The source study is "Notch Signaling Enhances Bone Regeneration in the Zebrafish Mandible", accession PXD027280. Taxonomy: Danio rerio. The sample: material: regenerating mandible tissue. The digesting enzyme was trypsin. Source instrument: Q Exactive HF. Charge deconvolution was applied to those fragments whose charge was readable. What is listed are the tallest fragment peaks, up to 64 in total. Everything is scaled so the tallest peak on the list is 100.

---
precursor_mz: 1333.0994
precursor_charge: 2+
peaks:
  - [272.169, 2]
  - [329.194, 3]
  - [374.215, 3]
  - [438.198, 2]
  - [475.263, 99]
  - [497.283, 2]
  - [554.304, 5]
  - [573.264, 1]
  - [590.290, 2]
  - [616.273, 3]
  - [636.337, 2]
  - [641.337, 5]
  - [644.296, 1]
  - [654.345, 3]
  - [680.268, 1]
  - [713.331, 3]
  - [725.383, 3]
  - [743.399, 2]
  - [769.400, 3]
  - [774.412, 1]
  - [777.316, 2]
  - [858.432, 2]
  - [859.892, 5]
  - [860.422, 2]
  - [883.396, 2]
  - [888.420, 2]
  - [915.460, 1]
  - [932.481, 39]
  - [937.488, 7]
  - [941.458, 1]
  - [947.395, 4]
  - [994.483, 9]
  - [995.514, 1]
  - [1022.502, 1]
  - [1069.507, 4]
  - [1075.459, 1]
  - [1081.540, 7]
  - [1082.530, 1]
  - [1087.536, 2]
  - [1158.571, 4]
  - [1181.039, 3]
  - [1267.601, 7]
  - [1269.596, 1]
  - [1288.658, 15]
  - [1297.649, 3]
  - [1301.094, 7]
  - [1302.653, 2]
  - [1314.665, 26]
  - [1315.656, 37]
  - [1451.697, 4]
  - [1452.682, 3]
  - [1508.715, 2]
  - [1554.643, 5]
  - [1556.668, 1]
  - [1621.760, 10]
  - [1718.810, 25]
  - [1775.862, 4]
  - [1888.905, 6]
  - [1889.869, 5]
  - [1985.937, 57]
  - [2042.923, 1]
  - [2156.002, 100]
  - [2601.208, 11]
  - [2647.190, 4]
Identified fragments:
272.169 → y2 +PR
329.194 → y3 +G
497.283 → y5 +PA
554.304 → y6 +G
641.337 → y7 +S
769.400 → y9 +GA
937.488 → y11 +PA
1081.540 → y13 +SG
1267.601 → y15 +GE
1451.697 → y17 +PS
1508.715 → y18 +G
1621.760 → y19 +P(+15.99)
1718.810 → y20 +P
888.420 → y21^2 +G
1888.905 → y22 +P(+15.99)
1985.937 → y23 +P
2156.002 → y25 +P(+15.99)G
680.268 → b7
777.316 → b8 +P
947.395 → b10 +P(+15.99)G
1069.507 → y25-H2O^2
616.273 → b7-CH4SO
713.331 → b8-CH4SO
883.396 → b10-CH4SO
438.198 → internal P(+15.99)GPP(+15.99)G
Possible sequences:
- GFTGM(+15.99)P(+15.99)GPP(+15.99)GPP(+15.99)GPSGESGPAGASGPAGPR (confidence 0.75)
Neutral mass: 2664.184 Da